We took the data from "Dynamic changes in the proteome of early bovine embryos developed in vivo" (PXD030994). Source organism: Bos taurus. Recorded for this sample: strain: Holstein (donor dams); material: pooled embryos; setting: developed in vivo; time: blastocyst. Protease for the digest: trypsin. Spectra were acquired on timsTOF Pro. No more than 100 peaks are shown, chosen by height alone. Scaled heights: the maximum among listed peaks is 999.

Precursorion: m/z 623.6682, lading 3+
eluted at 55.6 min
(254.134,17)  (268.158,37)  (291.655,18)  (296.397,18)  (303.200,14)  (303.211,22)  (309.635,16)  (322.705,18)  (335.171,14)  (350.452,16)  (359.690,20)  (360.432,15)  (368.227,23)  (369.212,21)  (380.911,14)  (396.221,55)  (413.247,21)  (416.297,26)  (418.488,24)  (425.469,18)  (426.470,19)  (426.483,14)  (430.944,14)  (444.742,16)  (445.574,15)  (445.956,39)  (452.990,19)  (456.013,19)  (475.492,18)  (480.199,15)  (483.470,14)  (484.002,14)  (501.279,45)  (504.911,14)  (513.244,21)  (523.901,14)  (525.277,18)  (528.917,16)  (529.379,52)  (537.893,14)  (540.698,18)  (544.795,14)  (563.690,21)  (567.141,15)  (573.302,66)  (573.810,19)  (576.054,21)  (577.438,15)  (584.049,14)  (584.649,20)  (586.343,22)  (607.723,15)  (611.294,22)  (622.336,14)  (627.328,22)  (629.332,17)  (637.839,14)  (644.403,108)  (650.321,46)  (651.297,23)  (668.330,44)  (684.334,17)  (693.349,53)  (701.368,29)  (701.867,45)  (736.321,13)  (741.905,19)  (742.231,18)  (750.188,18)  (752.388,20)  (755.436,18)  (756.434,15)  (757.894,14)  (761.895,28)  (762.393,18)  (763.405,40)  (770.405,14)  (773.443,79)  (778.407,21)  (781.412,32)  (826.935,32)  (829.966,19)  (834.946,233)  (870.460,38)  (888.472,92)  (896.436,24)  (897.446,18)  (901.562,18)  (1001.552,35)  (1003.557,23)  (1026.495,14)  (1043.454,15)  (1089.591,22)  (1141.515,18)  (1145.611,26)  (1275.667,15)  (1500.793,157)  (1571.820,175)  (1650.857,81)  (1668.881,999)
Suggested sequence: SLPAVQQGSLDEDLIRK
Certainty: high
Modified residues: none | Chemical formula: C80H137N23O28 | Monoisotopic mass: 1868.0003 Da | Error: -9.4 ppm | Backbone bonds with an ion: 13 of 16 | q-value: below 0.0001 | Observed mass: 1867.983 Da | Order not shown by the fragments: S1-L2, R16-K17
Peak labels: y2 (303.211), y5^2 (322.705), b4 (369.212), internal-PAVQ (396.221), y3 (416.297), y7^2 (444.742), y8^2 (501.279), y4 (529.379), y9^2 (544.795), y10^2 (573.302), y10^2 iso1 (573.810), y5 (644.403), y12^2 (701.368), y12^2 iso1 (701.867), y13-H2O^2 (741.905), y6-H2O (755.436), y6-H2O iso1 (756.434), b8-H2O (763.405), y6 (773.443), b8 (781.412), y15^2 (834.946), y7-H2O (870.460), y7 (888.472), y8 (1001.552), y10 (1145.611), y13 (1500.793), y14 (1571.820), y15-H2O (1650.857), y15 (1668.881)